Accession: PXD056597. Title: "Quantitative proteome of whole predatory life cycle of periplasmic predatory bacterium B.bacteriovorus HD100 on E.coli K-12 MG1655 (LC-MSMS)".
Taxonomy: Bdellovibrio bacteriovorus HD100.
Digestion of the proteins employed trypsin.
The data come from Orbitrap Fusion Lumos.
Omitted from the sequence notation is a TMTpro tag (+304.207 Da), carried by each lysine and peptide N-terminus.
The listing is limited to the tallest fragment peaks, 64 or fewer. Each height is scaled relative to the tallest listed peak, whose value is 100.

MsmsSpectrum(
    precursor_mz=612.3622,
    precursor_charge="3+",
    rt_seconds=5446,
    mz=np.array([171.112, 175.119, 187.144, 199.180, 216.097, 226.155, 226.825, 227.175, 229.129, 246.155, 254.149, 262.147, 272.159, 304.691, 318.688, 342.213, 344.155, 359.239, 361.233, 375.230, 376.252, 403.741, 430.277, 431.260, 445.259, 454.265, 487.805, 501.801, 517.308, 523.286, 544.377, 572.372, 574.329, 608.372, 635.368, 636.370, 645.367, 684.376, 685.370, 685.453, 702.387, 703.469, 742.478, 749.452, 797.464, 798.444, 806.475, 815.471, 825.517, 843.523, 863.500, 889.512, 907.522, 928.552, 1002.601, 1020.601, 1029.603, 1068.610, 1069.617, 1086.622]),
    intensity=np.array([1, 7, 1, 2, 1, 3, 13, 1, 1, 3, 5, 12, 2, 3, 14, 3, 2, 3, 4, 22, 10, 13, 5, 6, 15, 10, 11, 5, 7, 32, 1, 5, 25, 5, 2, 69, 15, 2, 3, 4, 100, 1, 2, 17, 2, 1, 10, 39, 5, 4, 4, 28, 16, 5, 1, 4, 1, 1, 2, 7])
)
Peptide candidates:
#1 AM(ox)LLGTLLGAGSALAR [0.99]
Modified residues: oxidation on M2 | Formula: C74[13C]7H144N20[15N]2O23S | Calculated mass: 1834.0671 Da | Share of listed intensity explained: 75% | Bonds covered: 15 of 15 | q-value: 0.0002 | From protein: Large ribosomal subunit protein uL10 (rplJ, Q6MJ05) | Location: 144-159 | Organism: Bdellovibrio bacteriovorus
Explained peaks: 171.11 -> LG internal; 175.12 -> y1; 199.18 -> LL-CO internal; 216.10 -> AGS internal; 227.18 -> LL internal; 229.13 -> y2-NH3; 246.16 -> y2; 254.15 -> LGT-H2O internal; 272.16 -> LGT internal; 342.21 -> y3-NH3; 359.24 -> y3; 376.25 -> b1; 430.28 -> y4; 517.31 -> y5; 523.29 -> b2; 572.37 -> b3-CH4SO; 574.33 -> y6; 608.37 -> a3; 636.37 -> b3; 645.37 -> y7; 684.38 -> y8-H2O; 685.45 -> b4-CH4SO; 702.39 -> y8; 742.48 -> b5-CH4SO; 749.45 -> b4; 797.46 -> y9-H2O; 798.44 -> y9-NH3; 806.48 -> b5; 815.47 -> y9; 843.52 -> b6-CH4SO; 889.51 -> b6-H2O; 907.52 -> b6; 928.55 -> y10; 1002.60 -> b7-H2O; 1020.60 -> b7; 1029.60 -> y11; 1068.61 -> y12-H2O; 1069.62 -> y12-H2O isotope; 1086.62 -> y12